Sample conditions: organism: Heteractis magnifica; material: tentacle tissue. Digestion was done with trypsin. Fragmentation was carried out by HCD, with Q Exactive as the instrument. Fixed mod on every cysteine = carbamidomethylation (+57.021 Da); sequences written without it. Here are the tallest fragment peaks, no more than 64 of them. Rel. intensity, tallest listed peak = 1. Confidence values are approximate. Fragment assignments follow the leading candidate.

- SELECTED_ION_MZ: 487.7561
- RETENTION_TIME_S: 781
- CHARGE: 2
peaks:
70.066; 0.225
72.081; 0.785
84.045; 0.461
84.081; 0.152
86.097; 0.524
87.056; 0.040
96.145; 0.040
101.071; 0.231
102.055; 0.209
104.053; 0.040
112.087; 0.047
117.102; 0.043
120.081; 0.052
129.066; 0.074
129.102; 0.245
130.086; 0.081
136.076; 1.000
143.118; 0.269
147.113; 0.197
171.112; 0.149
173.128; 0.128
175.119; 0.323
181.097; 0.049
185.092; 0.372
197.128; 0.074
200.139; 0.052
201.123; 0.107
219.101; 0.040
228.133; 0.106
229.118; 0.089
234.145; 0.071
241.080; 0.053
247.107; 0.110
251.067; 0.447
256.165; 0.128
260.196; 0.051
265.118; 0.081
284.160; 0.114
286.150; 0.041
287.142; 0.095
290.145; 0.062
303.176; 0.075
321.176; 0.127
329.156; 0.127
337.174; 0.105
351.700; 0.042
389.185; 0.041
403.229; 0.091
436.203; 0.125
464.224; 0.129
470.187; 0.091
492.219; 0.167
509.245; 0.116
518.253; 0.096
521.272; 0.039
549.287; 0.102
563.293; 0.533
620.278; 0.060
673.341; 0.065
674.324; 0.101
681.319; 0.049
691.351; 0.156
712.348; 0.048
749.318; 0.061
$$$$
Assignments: 175.119 y1; 303.176 y2; 563.293 y4; 691.351 y5; 185.092 b2; 284.160 b3; 286.150 y2-NH3; 674.324 y5-NH3; 256.165 a3; 70.066 immonium P; 72.081 immonium V; 84.045 immonium Q-NH3; 101.071 immonium Q; 112.087 immonium R-NH3; 136.076 immonium Y
Best match: (+42.01)-AAVQPYQR, probability 98%
PTMs: acetylation on the N-terminus
Molecular formula: C43H67N13O13
Calculated mass: 973.4981 Da
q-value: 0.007
Measured neutral mass: 973.498 Da